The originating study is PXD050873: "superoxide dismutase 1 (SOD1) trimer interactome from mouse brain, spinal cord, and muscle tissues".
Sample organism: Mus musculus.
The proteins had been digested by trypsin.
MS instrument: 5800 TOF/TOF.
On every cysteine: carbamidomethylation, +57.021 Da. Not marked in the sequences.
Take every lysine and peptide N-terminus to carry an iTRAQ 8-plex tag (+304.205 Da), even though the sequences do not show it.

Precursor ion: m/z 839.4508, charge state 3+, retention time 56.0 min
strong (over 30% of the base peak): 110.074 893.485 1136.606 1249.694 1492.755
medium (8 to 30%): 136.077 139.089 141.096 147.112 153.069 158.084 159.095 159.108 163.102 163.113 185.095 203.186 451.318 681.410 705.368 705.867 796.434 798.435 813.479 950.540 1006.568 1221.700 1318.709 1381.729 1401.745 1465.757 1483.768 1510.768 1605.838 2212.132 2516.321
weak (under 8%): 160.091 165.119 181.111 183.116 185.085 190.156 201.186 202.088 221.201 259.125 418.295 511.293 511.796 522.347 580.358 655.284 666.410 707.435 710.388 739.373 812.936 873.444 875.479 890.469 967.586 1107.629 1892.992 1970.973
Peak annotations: y1 +K 451.318, y2 +E 580.358, y3 +T 681.410, y4 +D 796.434, y5 +P 893.485, y6 +L 1006.568, y7 +T 1107.629, b1 +L 418.295, b3 +FT 666.410, b4 +F 813.479, b5 +H 950.540, b6^2 +A 511.293, b7 +D 1136.606, b8 +I 1249.694, b9^2 +C 705.368, b10 +T 1510.768, y5-H2O 875.479, y10-H2O^2 739.373, b10-H2O 1492.755, b11-H2O 1605.838, a8 1221.700, precursor 2516.321, Imm-H 110.074, b6^2 isotope 511.796, b9^2 isotope 705.867
Top candidate: LFTFHADICTLPDTEK
Match probability: 99%
Lower-ranked matches: n/a
PTMs: only the fixed ones
Theoretical neutral mass: 2515.3242 Da
Cleavages seen: 14 of 15
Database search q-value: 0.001
Protein match: Albumin (ALB, P02769)
Protein positions: 529-544
Protein's organism: Bos taurus